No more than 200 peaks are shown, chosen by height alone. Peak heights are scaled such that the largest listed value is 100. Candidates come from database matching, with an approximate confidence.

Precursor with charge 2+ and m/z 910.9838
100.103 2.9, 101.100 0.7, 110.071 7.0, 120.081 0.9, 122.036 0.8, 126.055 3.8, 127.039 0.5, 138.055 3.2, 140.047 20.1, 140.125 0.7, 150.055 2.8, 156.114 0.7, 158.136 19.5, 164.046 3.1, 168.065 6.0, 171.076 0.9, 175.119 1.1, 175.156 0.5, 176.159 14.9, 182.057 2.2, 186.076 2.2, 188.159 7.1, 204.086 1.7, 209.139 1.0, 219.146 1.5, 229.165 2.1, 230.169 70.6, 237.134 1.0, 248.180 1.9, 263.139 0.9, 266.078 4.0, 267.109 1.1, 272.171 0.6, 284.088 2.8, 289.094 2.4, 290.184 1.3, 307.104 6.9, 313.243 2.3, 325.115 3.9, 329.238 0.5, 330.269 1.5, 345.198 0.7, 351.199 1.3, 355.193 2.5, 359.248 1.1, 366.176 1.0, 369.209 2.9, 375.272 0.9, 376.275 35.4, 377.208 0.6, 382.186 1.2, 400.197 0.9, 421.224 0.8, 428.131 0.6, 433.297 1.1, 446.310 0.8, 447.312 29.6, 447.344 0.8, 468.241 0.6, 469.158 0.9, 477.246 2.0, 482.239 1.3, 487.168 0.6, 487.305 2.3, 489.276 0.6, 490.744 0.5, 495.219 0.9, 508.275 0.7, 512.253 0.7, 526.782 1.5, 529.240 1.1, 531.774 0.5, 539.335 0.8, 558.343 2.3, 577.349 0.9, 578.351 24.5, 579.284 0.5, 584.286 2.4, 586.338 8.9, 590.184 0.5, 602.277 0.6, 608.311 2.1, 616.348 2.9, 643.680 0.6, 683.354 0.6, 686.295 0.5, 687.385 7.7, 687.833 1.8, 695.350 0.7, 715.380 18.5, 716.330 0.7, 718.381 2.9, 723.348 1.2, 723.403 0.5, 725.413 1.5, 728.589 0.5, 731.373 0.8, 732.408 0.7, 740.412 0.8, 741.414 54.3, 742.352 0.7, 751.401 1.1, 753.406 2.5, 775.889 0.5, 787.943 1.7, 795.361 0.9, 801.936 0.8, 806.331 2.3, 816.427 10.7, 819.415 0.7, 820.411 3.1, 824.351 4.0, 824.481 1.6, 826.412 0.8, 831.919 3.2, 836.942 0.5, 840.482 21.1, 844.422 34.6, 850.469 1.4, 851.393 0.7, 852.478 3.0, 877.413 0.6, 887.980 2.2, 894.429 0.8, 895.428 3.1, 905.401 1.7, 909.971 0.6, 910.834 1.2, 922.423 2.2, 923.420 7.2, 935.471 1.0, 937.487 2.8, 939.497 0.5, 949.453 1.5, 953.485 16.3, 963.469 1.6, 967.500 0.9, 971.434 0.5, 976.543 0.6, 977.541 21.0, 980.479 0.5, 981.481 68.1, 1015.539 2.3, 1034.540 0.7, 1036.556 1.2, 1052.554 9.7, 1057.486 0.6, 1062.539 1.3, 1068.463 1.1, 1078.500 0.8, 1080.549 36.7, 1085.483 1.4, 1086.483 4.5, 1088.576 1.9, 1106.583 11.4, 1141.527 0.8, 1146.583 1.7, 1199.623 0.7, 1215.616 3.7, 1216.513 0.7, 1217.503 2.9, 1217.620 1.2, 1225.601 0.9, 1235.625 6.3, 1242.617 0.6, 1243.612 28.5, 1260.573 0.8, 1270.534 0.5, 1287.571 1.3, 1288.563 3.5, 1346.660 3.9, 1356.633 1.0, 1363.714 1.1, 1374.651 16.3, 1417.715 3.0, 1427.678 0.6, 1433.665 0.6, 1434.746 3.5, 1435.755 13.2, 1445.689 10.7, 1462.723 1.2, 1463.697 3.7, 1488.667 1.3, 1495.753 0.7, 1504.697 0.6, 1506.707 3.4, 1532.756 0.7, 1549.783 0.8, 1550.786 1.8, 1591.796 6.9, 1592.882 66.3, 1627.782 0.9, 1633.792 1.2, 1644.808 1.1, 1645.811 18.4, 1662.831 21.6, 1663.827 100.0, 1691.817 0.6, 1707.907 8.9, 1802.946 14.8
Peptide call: [Acetyl]-ADK[TMT6plex]EEHVYMAK[TMT6plex], probability 99%
Formula: C75[13C]8H131N17[15N]2O24S; Theoretical neutral mass: 1819.9544 Da; Explained intensity: 60%; Cleavages seen: 10 of 10; Protein: 14-3-3 domain-containing protein (NEMVEDRAFT_v1g104509, A7S4S2); Residues: 2-12; Protein's organism: Nematostella vectensis
Ions assigned:
- imm. H, 110.071
- int HV-CO, 209.139
- cleaved tag, 230.169
- int HV, 237.134
- int VY, 263.139
- int EH, 267.109
- y1-NH3, 359.248
- int EHV, 366.176
- y1, 376.275
- int HVY, 400.197
- y2, 447.312
- b6-H2O^2+, 482.239
- int K[TMT6plex]E, 487.305
- y6^2+, 489.276
- int EEHV, 495.219
- int EHVY, 529.240
- b7-H2O^2+, 531.774
- a3, 558.343
- y3, 578.351
- b3, 586.338
- int K[TMT6plex]EE, 616.348
- a4, 687.385
- b9^2+, 687.833
- b4, 715.380
- b10^2+, 723.348
- y4-H2O, 723.403
- int DK[TMT6plex]EE, 731.373
- y4, 741.414
- int K[TMT6plex]EEH, 753.406
- y9-H2O^2+, 787.943
- a5, 816.427
- b5-H2O, 826.412
- y5, 840.482
- b5, 844.422
- a6, 953.485
- b6-H2O, 963.469
- y6, 977.541
- b6, 981.481
- a7, 1052.554
- b7-H2O, 1062.539
- b7, 1080.549
- y7-H2O, 1088.576
- y7, 1106.583
- a8, 1215.616
- y8-H2O, 1217.620
- b8-H2O, 1225.601
- y8, 1235.625
- b8, 1243.612
- a9, 1346.660
- b9-H2O, 1356.633
- b9, 1374.651
- b10-H2O, 1427.678
- b10, 1445.689
- y9, 1592.882
- y10, 1707.907

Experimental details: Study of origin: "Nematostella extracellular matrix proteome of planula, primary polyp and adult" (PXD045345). The sample was taken from Nematostella vectensis. Sample details: material: decellularized mesoglea (extracellular matrix). The peptides come from proteins digested with trypsin. Note that the instrument was Q Exactive.